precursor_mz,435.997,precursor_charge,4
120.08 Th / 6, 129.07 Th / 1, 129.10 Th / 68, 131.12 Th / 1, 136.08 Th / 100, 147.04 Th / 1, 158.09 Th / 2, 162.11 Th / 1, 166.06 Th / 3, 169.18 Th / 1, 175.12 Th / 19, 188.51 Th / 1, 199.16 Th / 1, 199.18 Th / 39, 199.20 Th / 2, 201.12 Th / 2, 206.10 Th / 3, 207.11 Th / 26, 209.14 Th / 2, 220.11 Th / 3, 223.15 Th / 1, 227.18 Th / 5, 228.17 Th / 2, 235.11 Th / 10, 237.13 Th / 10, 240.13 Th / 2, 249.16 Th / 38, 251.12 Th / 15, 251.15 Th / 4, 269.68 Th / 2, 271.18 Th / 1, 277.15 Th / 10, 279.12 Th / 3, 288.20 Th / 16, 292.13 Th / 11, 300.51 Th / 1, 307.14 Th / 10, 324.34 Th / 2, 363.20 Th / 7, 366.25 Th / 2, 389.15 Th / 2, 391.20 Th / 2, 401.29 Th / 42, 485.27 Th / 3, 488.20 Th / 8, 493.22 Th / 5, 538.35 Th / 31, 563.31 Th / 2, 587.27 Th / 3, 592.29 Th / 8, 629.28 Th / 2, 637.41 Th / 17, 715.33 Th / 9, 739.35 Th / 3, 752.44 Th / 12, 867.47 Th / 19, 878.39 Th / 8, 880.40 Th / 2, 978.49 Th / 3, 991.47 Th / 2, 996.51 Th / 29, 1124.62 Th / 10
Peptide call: ILYAGVKEDDVHLLR (firm, 99%)
Modified residues: none; Chemical formula: C79H129N21O23; Explained intensity: 69%; Backbone bonds with an ion: 9 of 14; Protein: Cytosol aminopeptidase (pepA, O25294); Protein positions: 57-71; Precursor neutral mass: 1739.959 Da; Order taken from the database: Y3-K7
Peak labels: {"AG internal": 129.07, "Y immonium": 136.08, "y1-NH3": 158.09, "y1": 175.12, "a2": 199.18, "YA-CO internal": 207.11, "VH-CO internal": 209.14, "b2": 227.18, "VK internal": 228.17, "YA internal": 235.11, "VH internal": 237.13, "LY-CO internal": 249.16, "y4++": 269.68, "y2-NH3": 271.18, "LY internal": 277.15, "y2": 288.20, "YAG internal": 292.13, "YAGV internal": 391.20, "y3": 401.29, "KEDD internal": 488.20, "y4": 538.35, "y5": 637.41, "y6": 752.44, "y7": 867.47, "y8": 996.51}

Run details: Conditions of this sample: organism: Helicobacter pylori. The protease here was trypsin.